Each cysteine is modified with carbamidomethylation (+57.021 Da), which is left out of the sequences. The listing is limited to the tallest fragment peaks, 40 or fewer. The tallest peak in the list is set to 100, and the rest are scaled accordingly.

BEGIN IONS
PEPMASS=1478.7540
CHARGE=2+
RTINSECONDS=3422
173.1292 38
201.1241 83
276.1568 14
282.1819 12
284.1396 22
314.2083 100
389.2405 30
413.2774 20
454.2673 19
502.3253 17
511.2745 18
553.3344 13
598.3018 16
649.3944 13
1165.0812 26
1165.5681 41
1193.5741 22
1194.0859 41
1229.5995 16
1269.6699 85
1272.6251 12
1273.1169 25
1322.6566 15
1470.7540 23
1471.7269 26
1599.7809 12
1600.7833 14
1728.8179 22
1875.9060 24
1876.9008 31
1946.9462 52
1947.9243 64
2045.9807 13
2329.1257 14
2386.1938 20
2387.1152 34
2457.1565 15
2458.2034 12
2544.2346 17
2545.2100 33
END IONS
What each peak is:
173.1292,a2
201.1241,b2
276.1568,y2
284.1396,internal PW
314.2083,b3
389.2405,y3
413.2774,b4
502.3253,y4
553.3344,b6-H2O
649.3944,y5
1165.0812,y19++
1193.5741,y20++
1194.0859,y20++ 13C
1269.6699,y10
1272.6251,y22++
1273.1169,y22++ 13C
1471.7269,y12
1599.7809,y13
1600.7833,y13 13C
1728.8179,y14
1875.9060,y15
1876.9008,y15 13C
1946.9462,y16
2045.9807,y17
2329.1257,y19
2386.1938,y20
2544.2346,y22
Proposed peptide: SIIVSAGPWVAFEQSN[+0.9840]FRGEMFILEK 0.95
Mods: deamidation on N16; Calculated monoisotopic mass: 2955.4841 Da; Precursor error: +3.2 ppm; Share of listed intensity explained: 72%; Backbone bonds with an ion: 16 of 25; Source protein: Beta-crystallin B1 (CRYBB1, P53674); Position in protein: 93-118; Protein's organism: Homo sapiens; Precursor neutral mass: 2955.493 Da; Order not shown by the fragments: S1-I2, S5-A6, P8-W9, S15-N16, F17-M21, E25-K26

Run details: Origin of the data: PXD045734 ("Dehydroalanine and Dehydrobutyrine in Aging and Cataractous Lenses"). Taxonomy: Homo sapiens. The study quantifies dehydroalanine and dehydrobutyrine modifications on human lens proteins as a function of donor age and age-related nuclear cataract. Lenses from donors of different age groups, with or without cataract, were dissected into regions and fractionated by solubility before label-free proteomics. Experimental condition: material: lens fiber cells; extract: urea-insoluble fraction; lens region: inner nucleus. The digest was prepared with trypsin. The peptide ions were fragmented by HCD; the mass spectrometer was Q Exactive.